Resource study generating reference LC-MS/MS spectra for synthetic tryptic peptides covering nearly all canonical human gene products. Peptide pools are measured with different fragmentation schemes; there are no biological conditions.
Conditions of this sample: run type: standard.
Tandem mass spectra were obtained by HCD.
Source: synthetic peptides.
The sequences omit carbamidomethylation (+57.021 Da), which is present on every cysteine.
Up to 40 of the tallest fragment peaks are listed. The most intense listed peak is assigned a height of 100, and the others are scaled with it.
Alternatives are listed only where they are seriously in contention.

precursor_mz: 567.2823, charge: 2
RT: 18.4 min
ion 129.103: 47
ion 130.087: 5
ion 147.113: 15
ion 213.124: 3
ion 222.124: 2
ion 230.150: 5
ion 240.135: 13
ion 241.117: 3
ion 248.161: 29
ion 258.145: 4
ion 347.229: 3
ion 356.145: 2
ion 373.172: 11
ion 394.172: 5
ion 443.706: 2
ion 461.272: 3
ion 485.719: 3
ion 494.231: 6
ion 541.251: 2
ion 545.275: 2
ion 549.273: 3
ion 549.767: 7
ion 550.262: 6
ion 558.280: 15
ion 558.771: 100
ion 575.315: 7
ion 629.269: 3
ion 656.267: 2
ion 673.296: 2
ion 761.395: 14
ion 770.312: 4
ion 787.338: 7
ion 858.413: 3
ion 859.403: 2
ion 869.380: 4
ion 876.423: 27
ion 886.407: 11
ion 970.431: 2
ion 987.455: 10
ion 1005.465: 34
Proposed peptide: KEDWNNVTK (high)
Chemical formula: C49H76N14O17
Precursor mass error: -1.1 ppm
Explained intensity: 94%
Neutral mass: 1132.550 Da
Peaks accounted for:
ion	m/z
y1-H2O	129.103
y1-NH3	130.087
y1	147.113
a2	230.150
b2-H2O	240.135
b2-NH3	241.117
y2	248.161
b2	258.145
y3	347.229
b3-NH3	356.145
b3	373.172
b6++	394.172
b7++	443.706
y4	461.272
b8-NH3++	485.719
b8++	494.231
parent-H2O++	558.280
parent-NH3++	558.771
y5	575.315
b5-NH3	656.267
b5	673.296
y6	761.395
b6-NH3	770.312
b6	787.338
y7-H2O	858.413
y7-NH3	859.403
b7-NH3	869.380
y7	876.423
b7	886.407
b8-NH3	970.431
b8	987.455
y8	1005.465